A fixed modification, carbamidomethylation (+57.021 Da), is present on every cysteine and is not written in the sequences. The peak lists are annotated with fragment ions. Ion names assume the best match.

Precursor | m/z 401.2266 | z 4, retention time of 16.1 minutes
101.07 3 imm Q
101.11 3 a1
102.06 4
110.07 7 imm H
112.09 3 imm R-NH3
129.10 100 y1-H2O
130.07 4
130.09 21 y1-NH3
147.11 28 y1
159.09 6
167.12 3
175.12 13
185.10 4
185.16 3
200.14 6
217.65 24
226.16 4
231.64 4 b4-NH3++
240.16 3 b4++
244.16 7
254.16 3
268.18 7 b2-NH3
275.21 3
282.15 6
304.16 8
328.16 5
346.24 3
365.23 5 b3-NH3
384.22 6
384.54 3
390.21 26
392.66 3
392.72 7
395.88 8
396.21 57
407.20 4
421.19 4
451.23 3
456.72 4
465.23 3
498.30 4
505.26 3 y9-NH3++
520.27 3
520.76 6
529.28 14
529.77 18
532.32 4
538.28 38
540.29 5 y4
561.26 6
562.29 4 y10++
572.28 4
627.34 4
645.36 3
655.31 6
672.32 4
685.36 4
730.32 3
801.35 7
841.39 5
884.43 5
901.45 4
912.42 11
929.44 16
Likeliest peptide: KRPPPSGTQIHQQK - 0.60 or anything else - 0.40
Measured neutral mass: 1600.877 Da

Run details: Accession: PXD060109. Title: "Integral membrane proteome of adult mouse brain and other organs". Origin (species): Mus musculus. Experimental condition: genotype: wild type; material: spleen; extract: integral membrane fraction (carbonate-extracted); time: adult. The protease here was trypsin.